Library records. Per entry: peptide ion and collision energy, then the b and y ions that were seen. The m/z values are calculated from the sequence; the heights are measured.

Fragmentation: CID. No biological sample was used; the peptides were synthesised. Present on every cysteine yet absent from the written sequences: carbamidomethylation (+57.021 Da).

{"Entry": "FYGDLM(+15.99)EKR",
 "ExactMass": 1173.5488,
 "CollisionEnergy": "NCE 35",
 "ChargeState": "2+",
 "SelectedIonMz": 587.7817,
 "productMz": [175.119, 290.150, 303.214, 311.139, 346.692, 368.160, 404.205, 432.716, 483.187, 514.247, 579.292, 596.271, 692.376, 743.307, 807.403, 864.424, 872.349, 1000.444, 1027.488],
 "height": [9, 1, 17, 15, 6, 5, 13, 60, 18, 49, 100, 6, 30, 3, 9, 84, 9, 9, 6],
 "label": ["y(1)", "y(4) 2+", "y(2)", "b(2)", "y(5) 2+", "b(3)", "y(6) 2+", "y(7) 2+", "b(4)", "y(8) 2+", "y(4)", "b(5)", "y(5)", "b(6)", "y(6)", "y(7)", "b(7)", "b(8)", "y(8)"]}

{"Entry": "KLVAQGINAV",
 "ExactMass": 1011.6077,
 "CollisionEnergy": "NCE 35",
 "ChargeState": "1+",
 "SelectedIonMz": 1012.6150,
 "productMz": [303.166, 341.255, 412.292, 416.250, 473.272, 540.350, 597.372, 601.330, 672.367, 710.456, 771.436, 824.499, 884.520, 895.536],
 "height": [1, 2, 7, 1, 1, 18, 6, 12, 13, 67, 5, 40, 8, 100],
 "label": ["y(3)", "b(3)", "b(4)", "y(4)", "y(5)", "b(5)", "b(6)", "y(6)", "y(7)", "b(7)", "y(8)", "b(8)", "y(9)", "b(9)"]}

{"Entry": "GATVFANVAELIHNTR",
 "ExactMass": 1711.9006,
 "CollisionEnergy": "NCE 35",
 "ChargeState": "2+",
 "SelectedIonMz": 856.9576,
 "productMz": [276.167, 329.182, 390.210, 476.250, 477.262, 526.796, 527.268, 547.287, 583.817, 619.336, 640.353, 661.330, 662.356, 692.870, 719.378, 742.404, 753.437, 760.399, 792.928, 828.447, 831.436, 882.479, 953.516, 960.479, 1052.585, 1073.563, 1166.628, 1186.647, 1237.665, 1323.706, 1384.733, 1437.749, 1483.802, 1538.796, 1584.849, 1655.886],
 "height": [5, 3, 15, 4, 1, 7, 82, 3, 4, 10, 46, 2, 1, 36, 2, 30, 43, 16, 12, 95, 8, 34, 100, 5, 21, 9, 40, 13, 30, 22, 27, 10, 1, 4, 1, 1],
 "label": ["y(2)", "b(4)", "y(3)", "b(5)", "y(8) 2+", "y(9) 2+", "y(4)", "b(6)", "y(10) 2+", "y(11) 2+", "y(5)", "b(7)", "b(13) 2+", "y(12) 2+", "b(14) 2+", "y(13) 2+", "y(6)", "b(8)", "y(14) 2+", "y(15) 2+", "b(9)", "y(7)", "y(8)", "b(10)", "y(9)", "b(11)", "y(10)", "b(12)", "y(11)", "b(13)", "y(12)", "b(14)", "y(13)", "b(15)", "y(14)", "y(15)"]}

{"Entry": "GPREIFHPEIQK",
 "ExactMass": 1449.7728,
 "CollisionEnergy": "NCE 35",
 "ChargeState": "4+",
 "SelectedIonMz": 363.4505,
 "productMz": [138.089, 147.113, 155.081, 156.095, 194.631, 220.616, 251.141, 275.171, 277.158, 279.817, 300.164, 307.679, 311.183, 337.859, 355.182, 376.208, 388.255, 392.877, 419.222, 432.907, 435.563, 440.225, 449.743, 465.258, 506.285, 517.298, 532.270, 553.309, 570.806, 588.812, 614.351, 700.378, 837.437],
 "height": [1, 7, 3, 2, 2, 15, 4, 2, 18, 5, 2, 100, 3, 2, 18, 4, 10, 1, 58, 24, 5, 7, 60, 18, 41, 2, 10, 2, 4, 10, 20, 5, 1],
 "label": ["y(2) 2+", "y(1)", "b(2)", "b(3) 2+", "y(3) 2+", "b(4) 2+", "y(6) 3+", "y(2)", "b(5) 2+", "b(7) 3+", "y(7) 3+", "y(5) 2+", "b(3)", "y(8) 3+", "b(9) 3+", "y(6) 2+", "y(3)", "b(10) 3+", "b(7) 2+", "y(10) 3+", "b(11) 3+", "b(4)", "y(7) 2+", "y(11) 3+", "y(8) 2+", "y(4)", "b(9) 2+", "b(5)", "y(9) 2+", "b(10) 2+", "y(5)", "b(6)", "b(7)"]}

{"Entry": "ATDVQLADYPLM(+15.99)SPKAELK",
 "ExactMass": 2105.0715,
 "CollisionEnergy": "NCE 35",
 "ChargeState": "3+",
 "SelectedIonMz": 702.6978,
 "productMz": [260.197, 288.119, 294.689, 343.216, 387.187, 389.239, 460.250, 460.277, 515.246, 516.792, 565.318, 588.372, 628.330, 646.850, 685.424, 739.882, 772.456, 796.424, 814.394, 823.908, 859.427, 909.987, 919.492, 977.457, 1032.576, 1074.510, 1129.629, 1334.630, 1407.719, 1421.662],
 "height": [3, 6, 1, 3, 11, 1, 1, 1, 10, 2, 16, 1, 21, 19, 11, 100, 2, 69, 3, 1, 1, 5, 2, 2, 1, 1, 1, 1, 1, 1],
 "label": ["y(2)", "b(3)", "y(5) 2+", "y(6) 2+", "b(4)", "y(3)", "y(8) 2+", "y(4)", "b(5)", "y(9) 2+", "y(10) 2+", "y(5)", "b(6)", "y(11) 2+", "y(6)", "y(13) 2+", "y(7)", "y(14) 2+", "b(8)", "b(15) 2+", "b(16) 2+", "y(16) 2+", "y(8)", "b(9)", "y(9)", "b(10)", "y(10)", "b(12)", "y(12)", "b(13)"]}

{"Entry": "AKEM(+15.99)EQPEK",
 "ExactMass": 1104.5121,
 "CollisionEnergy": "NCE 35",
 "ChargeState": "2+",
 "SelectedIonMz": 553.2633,
 "productMz": [200.139, 276.155, 329.182, 373.208, 389.176, 453.697, 476.217, 501.267, 517.745, 605.260, 630.309, 733.319, 777.345, 906.387, 959.414],
 "height": [21, 15, 28, 39, 7, 18, 16, 51, 100, 40, 54, 55, 12, 89, 29],
 "label": ["b(2)", "y(2)", "b(3)", "y(3)", "y(6) 2+", "y(7) 2+", "b(4)", "y(4)", "y(8) 2+", "b(5)", "y(5)", "b(6)", "y(6)", "y(7)", "b(8)"]}

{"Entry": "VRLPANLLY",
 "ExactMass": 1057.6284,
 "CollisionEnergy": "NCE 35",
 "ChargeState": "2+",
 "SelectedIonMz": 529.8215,
 "productMz": [182.081, 233.660, 256.177, 269.179, 295.165, 326.200, 369.261, 382.742, 408.249, 439.285, 466.314, 480.287, 522.292, 537.351, 593.329, 651.394, 690.382, 764.478, 803.466, 877.562, 959.567],
 "height": [8, 1, 1, 1, 11, 1, 5, 37, 1, 100, 1, 1, 1, 1, 1, 3, 2, 34, 2, 21, 1],
 "label": ["y(1)", "b(4) 2+", "b(2)", "b(5) 2+", "y(2)", "b(6) 2+", "b(3)", "b(7) 2+", "y(3)", "b(8) 2+", "b(4)", "y(8) 2+", "y(4)", "b(5)", "y(5)", "b(6)", "y(6)", "b(7)", "y(7)", "b(8)", "y(8)"]}

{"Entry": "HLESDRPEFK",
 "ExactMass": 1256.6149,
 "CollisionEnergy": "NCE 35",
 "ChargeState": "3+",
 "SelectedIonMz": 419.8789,
 "productMz": [126.079, 147.113, 212.116, 234.116, 251.150, 260.642, 291.630, 294.181, 338.692, 369.680, 380.193, 396.206, 423.224, 439.722, 467.225, 482.728, 504.243, 520.277, 556.262, 560.785, 582.252, 676.378, 738.353, 791.405, 835.406, 878.437, 964.448, 1007.479],
 "height": [1, 4, 1, 1, 22, 1, 1, 51, 15, 8, 3, 1, 1, 6, 1, 100, 26, 5, 25, 23, 7, 1, 1, 1, 1, 2, 1, 1],
 "label": ["b(2) 2+", "y(1)", "y(3) 2+", "b(4) 2+", "b(2)", "y(4) 2+", "b(5) 2+", "y(2)", "y(5) 2+", "b(6) 2+", "b(3)", "y(6) 2+", "y(3)", "y(7) 2+", "b(4)", "b(8) 2+", "y(8) 2+", "y(4)", "b(9) 2+", "y(9) 2+", "b(5)", "y(5)", "b(6)", "y(6)", "b(7)", "y(7)", "b(8)", "y(8)"]}

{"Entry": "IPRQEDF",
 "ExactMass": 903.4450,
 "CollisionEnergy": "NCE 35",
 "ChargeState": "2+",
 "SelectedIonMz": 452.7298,
 "productMz": [166.086, 211.144, 248.156, 281.113, 312.677, 347.661, 367.245, 370.190, 396.188, 410.156, 495.304, 538.214, 624.346, 694.315, 739.373, 791.368],
 "height": [18, 3, 1, 15, 2, 1, 3, 100, 78, 1, 4, 1, 24, 18, 44, 70],
 "label": ["y(1)", "b(2)", "b(4) 2+", "y(2)", "b(5) 2+", "y(5) 2+", "b(3)", "b(6) 2+", "y(6) 2+", "y(3)", "b(4)", "y(4)", "b(5)", "y(5)", "b(6)", "y(6)"]}

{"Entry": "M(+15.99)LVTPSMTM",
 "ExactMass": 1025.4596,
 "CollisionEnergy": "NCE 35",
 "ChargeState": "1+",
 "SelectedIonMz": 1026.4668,
 "productMz": [360.195, 382.146, 461.243, 469.179, 558.296, 566.231, 645.328, 667.279, 766.347, 776.368, 877.416, 879.431],
 "height": [3, 2, 10, 1, 21, 100, 8, 51, 8, 22, 23, 1],
 "label": ["b(3)", "y(3)", "b(4)", "y(4)", "b(5)", "y(5)", "b(6)", "y(6)", "y(7)", "b(7)", "b(8)", "y(8)"]}

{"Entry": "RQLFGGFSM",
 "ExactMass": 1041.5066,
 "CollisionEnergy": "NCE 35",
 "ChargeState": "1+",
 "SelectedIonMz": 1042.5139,
 "productMz": [384.159, 398.251, 441.180, 498.202, 545.319, 602.341, 645.270, 659.362, 758.354, 806.431, 886.413, 893.463],
 "height": [5, 8, 4, 35, 24, 19, 26, 16, 18, 47, 21, 100],
 "label": ["y(3)", "b(3)", "y(4)", "y(5)", "b(4)", "b(5)", "y(6)", "b(6)", "y(7)", "b(7)", "y(8)", "b(8)"]}